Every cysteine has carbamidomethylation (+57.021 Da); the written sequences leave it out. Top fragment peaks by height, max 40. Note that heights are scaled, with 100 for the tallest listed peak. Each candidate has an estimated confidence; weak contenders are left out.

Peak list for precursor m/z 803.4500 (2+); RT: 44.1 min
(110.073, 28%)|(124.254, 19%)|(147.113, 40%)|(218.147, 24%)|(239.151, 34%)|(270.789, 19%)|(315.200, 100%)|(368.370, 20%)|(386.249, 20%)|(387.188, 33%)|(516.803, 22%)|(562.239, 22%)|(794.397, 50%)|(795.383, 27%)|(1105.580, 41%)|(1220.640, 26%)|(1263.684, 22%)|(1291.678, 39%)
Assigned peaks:
| m/z | ion |
|---|---|
| 147.113 | y1 |
| 218.147 | y2 |
| 239.151 | b2-NH3 |
| 315.200 | y3 |
| 1220.640 | b12 |
| 1263.684 | a13 |
| 1291.678 | b13 |
Interpretation: VRPGDLSPGDLLAPAK (90%)
Chemical formula: C71H120N20O22 | Share of listed intensity explained: 49% | Protein match: Uncharacterized protein Rv0877 (Rv0877, P9WKR3) | Residues: 113-128 | Neutral mass: 1604.885 Da

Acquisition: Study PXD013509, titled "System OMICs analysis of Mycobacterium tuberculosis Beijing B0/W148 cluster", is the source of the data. Organism(s): Mycobacterium tuberculosis. Digestion was done with trypsin. Instrument | Q Exactive.